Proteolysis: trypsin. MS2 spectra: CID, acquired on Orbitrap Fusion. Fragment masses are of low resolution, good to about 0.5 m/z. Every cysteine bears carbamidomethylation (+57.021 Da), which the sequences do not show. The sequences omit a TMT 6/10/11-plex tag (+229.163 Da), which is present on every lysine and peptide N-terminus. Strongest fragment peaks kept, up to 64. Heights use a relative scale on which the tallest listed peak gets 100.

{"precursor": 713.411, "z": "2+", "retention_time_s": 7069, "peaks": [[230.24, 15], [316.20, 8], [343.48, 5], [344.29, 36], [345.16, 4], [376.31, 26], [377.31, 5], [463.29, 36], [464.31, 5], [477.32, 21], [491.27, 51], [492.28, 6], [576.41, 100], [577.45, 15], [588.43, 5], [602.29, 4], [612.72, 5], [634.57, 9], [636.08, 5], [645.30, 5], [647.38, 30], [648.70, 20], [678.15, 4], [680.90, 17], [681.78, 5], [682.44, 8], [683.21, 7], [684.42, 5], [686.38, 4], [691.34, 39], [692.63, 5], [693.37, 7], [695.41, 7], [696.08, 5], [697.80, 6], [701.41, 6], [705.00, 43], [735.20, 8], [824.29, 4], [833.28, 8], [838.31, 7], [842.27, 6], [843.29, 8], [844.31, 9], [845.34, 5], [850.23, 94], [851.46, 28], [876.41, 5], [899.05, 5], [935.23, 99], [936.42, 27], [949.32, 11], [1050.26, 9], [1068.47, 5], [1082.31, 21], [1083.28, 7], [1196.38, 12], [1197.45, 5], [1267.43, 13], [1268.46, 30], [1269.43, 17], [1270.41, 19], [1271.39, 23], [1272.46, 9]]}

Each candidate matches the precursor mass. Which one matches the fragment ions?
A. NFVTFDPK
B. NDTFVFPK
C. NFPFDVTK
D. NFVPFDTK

C

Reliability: confident
Fragment matches:
376.31,y(1) +K
477.32,y(2) +T
576.41,y(3) +V
691.34,y(4) +D
838.31,y(5) +F
935.23,y(6) +P
1082.31,y(7) +F
344.29,b(1) +N
491.27,b(2) +F
588.43,b(3) +P
735.20,b(4) +F
850.23,b(5) +D
949.32,b(6) +V
1050.26,b(7) +T
833.28,b(5)-NH3
316.20,a(1)
463.29,a(2)
377.31,y(1) isotope
492.28,b(2) isotope
577.45,y(3) isotope
936.42,y(6) isotope
1083.28,y(7) isotope